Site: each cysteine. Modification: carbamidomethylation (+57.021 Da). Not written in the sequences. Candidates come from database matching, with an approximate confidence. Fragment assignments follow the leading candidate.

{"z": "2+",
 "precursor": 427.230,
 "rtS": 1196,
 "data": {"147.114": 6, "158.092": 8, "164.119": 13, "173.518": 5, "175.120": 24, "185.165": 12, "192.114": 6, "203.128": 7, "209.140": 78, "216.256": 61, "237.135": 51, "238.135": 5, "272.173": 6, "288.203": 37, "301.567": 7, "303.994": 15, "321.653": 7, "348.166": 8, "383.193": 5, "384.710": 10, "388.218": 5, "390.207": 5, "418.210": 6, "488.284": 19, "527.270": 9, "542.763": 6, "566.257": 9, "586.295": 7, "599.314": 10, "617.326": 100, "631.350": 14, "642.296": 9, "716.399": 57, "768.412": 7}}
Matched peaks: 175.120 y1+ +R, 288.203 y2+ +L, 488.284 y4+ +AE, 617.326 y5+ +E, 716.399 y6+ +V, 237.135 b2+ +HV, 566.257 b5+ +EAE, 158.092 y1-NH3+, 599.314 y5-H2O+, 348.166 b3-H2O+, 209.140 a2+
Candidate: HVEAELR (0.99)
PTMs: none | Explained intensity: 63% | Backbone bonds with an ion: 5 of 6 | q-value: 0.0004 | Protein match: Protein phosphatase 1 regulatory subunit 21 (PPP1R21, A5D7H6) | Location: 135-141 | Observed mass: 852.445 Da | Stretches of unproven order: A4-E5

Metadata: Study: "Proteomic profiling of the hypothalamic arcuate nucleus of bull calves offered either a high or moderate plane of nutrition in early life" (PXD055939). The sample originates from Bos taurus. The sample: material: hypothalamic arcuate nucleus. Protein cleavage by trypsin. Acquisition: HCD on Q Exactive HF.